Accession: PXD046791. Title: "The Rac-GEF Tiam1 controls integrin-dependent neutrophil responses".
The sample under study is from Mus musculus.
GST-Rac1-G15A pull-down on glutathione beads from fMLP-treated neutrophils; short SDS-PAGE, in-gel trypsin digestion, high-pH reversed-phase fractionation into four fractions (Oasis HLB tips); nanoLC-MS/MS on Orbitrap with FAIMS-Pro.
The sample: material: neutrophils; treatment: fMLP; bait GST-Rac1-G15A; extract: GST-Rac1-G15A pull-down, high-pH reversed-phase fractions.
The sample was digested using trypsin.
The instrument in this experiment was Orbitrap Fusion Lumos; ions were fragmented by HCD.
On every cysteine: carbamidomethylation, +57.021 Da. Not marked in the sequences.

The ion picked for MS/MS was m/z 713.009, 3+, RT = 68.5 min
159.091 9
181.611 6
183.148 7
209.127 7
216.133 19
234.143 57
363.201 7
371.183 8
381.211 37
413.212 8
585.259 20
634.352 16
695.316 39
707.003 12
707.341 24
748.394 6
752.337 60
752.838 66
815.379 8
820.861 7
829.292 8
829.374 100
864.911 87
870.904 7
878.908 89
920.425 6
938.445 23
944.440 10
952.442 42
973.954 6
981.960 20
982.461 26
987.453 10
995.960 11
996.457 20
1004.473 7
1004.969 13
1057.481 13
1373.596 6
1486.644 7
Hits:
  (fo)-LRDGDRFWWENPGVFSK	70%
Identified fragments:
m/z 159.091: Imm-W
m/z 216.133: y2-H2O
m/z 234.143: y2
m/z 363.201: y3-H2O
m/z 371.183: b6++
m/z 381.211: y3
m/z 413.212: b3
m/z 585.259: b5
m/z 634.352: y6
m/z 695.316: b10++
m/z 707.003: precursor-H2O+++
m/z 707.341: precursor-NH3+++
m/z 748.394: y7
m/z 752.337: b11++
m/z 752.838: b11++ iso1
m/z 820.861: b13-NH3++
m/z 829.374: b13++
m/z 878.908: b14++
m/z 920.425: y15++
m/z 952.442: b15++
m/z 987.453: b16-NH3++
m/z 995.960: b16++
m/z 996.457: b16++ iso1
m/z 1057.481: b8-NH3
m/z 1486.644: b11-NH3